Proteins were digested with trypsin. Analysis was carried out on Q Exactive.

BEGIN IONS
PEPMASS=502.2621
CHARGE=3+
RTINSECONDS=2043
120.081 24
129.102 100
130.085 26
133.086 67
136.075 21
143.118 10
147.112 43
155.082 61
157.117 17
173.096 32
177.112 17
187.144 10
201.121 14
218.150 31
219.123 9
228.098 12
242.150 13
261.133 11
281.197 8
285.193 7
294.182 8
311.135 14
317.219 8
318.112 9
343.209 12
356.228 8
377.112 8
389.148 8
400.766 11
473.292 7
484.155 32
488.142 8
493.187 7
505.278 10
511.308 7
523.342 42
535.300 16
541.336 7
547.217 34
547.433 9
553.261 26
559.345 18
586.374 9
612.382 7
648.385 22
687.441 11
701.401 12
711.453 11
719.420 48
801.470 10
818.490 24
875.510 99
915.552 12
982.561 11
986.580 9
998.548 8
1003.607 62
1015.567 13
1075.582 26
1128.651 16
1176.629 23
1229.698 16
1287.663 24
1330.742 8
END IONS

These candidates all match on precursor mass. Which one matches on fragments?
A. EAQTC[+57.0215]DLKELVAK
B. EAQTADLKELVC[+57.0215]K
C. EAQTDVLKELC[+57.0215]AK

Choose A, EAQTC[+57.0215]DLKELVAK. b and y ions matched to peaks: 9 for A, 3 for B and 4 for C.

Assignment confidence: 0.99
Assignments:
129.10 y1-H2O
130.09 y1-NH3
147.11 y1
201.12 y2-NH3
218.15 y2
311.14 b3-H2O
317.22 y3
377.11 TC[+57.0215]D internal
389.15 C[+57.0215]DL internal
400.77 y7²⁺
541.34 y5-H2O
559.35 y5
687.44 y6
915.55 y8
1075.58 y9
1176.63 y10
1287.66 y11-NH3